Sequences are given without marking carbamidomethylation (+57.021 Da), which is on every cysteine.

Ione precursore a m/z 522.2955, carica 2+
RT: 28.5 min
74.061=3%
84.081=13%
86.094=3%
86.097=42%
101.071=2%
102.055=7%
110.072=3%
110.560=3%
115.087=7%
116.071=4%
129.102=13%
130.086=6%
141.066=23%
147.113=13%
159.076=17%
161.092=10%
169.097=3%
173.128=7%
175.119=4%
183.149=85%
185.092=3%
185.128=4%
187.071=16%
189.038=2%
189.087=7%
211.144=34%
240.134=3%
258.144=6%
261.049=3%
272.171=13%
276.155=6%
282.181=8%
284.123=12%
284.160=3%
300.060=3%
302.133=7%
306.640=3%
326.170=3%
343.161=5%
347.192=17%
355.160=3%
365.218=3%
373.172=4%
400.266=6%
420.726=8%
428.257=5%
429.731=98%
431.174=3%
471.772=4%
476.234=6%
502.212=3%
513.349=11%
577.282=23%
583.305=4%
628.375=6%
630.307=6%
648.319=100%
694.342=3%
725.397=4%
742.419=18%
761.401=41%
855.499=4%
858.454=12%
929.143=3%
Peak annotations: 74.06 -> a1, 84.08 -> immonium K-17, 86.10 -> immonium L/I, 161.09 -> a2, 175.12 -> y1, 189.09 -> b2, 272.17 -> y2, 284.16 -> b3-18, 400.27 -> y3, 428.26 -> y7^2, 471.77 -> y8^2, 513.35 -> y4, 628.38 -> y5, 725.40 -> y6-17, 742.42 -> y6, 855.50 -> y7
Match: TSINDLKPR 0.99
PTMs: none
Calculated mass: 1042.5771 Da
Explained intensity: 19%
Bond coverage: 8 of 8
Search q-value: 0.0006
Species: Sparus aurata
Observed mass: 1042.576 Da
Order not shown by the fragments: none
Likely co-fragmented peptide: ADPLATEAEK (2+, m/z 522.76): 147.11 -> y1, 187.07 -> b2, 276.16 -> y2, 284.12 -> b3, 347.19 -> y3, 476.23 -> y4, 577.28 -> y5, 648.32 -> y6, 761.40 -> y7, 858.45 -> y8

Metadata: Source organism: Sparus aurata. Proteolysis: trypsin. Instrument = Q Exactive.